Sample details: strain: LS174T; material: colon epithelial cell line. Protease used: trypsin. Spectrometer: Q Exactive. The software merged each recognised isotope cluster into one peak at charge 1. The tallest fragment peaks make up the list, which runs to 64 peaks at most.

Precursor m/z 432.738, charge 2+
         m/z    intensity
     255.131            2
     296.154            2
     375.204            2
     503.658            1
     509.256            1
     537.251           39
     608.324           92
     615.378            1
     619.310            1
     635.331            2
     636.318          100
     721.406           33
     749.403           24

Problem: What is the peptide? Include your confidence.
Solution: HRENVIP
Confidence in the match: 0.85

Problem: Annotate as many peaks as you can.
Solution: b4 at 537.251 | b5 +V at 636.318 | b6 +I at 749.403 | b6++ at 375.204 | a4 at 509.256 | a5 at 608.324 | a6 at 721.406

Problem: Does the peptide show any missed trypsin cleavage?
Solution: 1, C-terminal to R2.

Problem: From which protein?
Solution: Serine/threonine-protein kinase/endoribonuclease IRE1 (ERN1, O75460), residues 386 to 392.

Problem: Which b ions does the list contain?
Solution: b4, b5 and b6.